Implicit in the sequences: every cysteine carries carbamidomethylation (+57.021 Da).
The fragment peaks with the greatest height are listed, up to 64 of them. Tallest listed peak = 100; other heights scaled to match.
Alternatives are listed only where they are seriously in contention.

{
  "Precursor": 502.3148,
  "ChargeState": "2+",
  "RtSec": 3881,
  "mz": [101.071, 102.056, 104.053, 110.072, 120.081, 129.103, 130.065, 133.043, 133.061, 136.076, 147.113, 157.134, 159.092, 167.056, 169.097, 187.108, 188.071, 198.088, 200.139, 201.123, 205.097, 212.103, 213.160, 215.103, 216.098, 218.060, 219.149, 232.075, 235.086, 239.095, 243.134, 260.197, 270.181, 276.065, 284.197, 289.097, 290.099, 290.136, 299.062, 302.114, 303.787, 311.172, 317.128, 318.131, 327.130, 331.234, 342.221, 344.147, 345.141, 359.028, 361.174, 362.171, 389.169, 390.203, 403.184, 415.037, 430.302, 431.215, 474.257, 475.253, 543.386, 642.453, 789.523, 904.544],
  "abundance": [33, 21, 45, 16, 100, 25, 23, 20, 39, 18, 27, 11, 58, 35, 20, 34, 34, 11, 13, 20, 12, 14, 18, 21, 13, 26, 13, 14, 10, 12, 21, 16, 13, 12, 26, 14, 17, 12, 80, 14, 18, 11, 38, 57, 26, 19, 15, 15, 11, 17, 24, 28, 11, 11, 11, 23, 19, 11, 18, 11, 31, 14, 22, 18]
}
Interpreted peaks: 147.113 = y(1), 260.197 = y(2), 331.234 = y(3), 430.302 = y(4), 543.386 = y(5), 642.453 = y(6), 789.523 = y(7), 904.544 = y(8), 215.103 = b(2), 362.171 = b(3), 129.103 = y(1)-18, 187.108 = a(2), 284.197 = internal-LVA, 475.253 = internal-DFVL, 120.081 = immonium F
Best hit: VDFVLVALK
Chance of being right: 0.99
Molecular formula: C49H82N10O12
Error: +3.7 ppm
Intensity explained: 28%
Bond coverage: 8 of 8
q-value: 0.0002
Neutral mass: 1002.615 Da

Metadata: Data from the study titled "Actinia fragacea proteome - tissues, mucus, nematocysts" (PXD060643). The sample under study is from Actinia fragacea. Conditions of this sample: extract: SDT buffer protein extract, trypsin digest. Peptides were produced with trypsin as the protease. How were the spectra acquired? On Q Exactive HF, using HCD.